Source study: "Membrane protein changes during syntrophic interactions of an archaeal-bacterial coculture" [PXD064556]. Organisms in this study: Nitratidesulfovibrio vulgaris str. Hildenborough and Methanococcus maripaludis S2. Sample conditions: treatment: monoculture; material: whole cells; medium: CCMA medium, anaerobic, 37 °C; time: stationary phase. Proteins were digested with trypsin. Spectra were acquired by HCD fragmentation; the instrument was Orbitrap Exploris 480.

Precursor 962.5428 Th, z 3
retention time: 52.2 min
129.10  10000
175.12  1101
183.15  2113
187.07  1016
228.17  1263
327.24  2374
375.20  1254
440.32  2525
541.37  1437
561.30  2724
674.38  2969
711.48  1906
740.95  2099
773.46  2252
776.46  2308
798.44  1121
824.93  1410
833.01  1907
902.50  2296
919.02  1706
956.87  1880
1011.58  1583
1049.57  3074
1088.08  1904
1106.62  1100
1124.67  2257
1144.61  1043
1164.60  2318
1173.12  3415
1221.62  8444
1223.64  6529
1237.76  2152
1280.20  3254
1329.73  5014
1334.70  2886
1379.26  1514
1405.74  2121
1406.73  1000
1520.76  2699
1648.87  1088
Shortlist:
#1 KVVITGIGENILKDALGDFEVISVAER [0.75]
#2 KVVITGLGENILKDALGDFEVISVAER [0.25]
Observed mass: 2884.607 Da
Peaks accounted for (top candidate):
175.12  y1
187.07  int GE
228.17  b2
327.24  b3
375.20  y3
440.32  b4
541.37  b5
561.30  y5
674.38  y6
711.48  b7
740.95  b14^2
773.46  y7
776.46  b15^2
824.93  y15^2
833.01  b16^2
902.50  y8
919.02  b18^2
956.87  precursor-17^3
1011.58  b10
1049.57  y9
1088.08  y20^2
1106.62  b21^2
1124.67  b11
1144.61  y21^2
1164.60  y10
1173.12  y22^2
1221.62  y11
1223.64  y23^2
1237.76  b12
1280.20  y24^2
1329.73  y25^2
1334.70  y12
1379.26  y26^2
1405.74  y13
1520.76  y14
1648.87  y15